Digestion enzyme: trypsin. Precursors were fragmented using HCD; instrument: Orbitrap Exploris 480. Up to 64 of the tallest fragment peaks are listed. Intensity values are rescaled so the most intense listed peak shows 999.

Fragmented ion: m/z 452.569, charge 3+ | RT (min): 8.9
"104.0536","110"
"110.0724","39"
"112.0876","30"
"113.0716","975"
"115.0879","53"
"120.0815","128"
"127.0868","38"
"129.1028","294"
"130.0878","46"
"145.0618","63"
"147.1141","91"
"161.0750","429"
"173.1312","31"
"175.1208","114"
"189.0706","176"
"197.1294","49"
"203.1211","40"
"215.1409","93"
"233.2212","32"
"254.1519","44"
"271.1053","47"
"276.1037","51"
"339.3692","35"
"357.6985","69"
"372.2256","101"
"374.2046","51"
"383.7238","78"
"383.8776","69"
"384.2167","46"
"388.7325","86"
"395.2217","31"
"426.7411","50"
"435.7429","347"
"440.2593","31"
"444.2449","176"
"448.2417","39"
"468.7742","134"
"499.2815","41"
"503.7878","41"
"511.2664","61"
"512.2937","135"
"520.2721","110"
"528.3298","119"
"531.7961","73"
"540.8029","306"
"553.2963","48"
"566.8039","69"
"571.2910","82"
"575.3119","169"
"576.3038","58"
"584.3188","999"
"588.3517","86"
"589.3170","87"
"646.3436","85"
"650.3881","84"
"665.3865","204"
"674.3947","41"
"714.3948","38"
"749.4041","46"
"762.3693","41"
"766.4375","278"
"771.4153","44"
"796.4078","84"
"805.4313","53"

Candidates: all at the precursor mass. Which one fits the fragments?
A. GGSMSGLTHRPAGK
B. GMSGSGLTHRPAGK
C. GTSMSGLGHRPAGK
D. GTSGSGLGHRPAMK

Answer: B

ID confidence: near certain
Peak annotations: imm. M 104.0536 | imm. H 110.0724 | imm. R-17 112.0876 | y1-18 129.1028 | y1-17 130.0878 | internal SG 145.0618 | y1 147.1141 | a2 161.0750 | b2 189.0706 | internal LT-18 197.1294 | internal LT 215.1409 | b3 276.1037 | y4 372.2256 | y7^2 383.7238 | y8^2 440.2593 | y9^2 468.7742 | y10^2 512.2937 | y5 528.3298 | y11-18^2 531.7961 | y11^2 540.8029 | y12-18^2 575.3119 | y12^2 584.3188 | y6 665.3865 | y7-17 749.4041 | y7 766.4375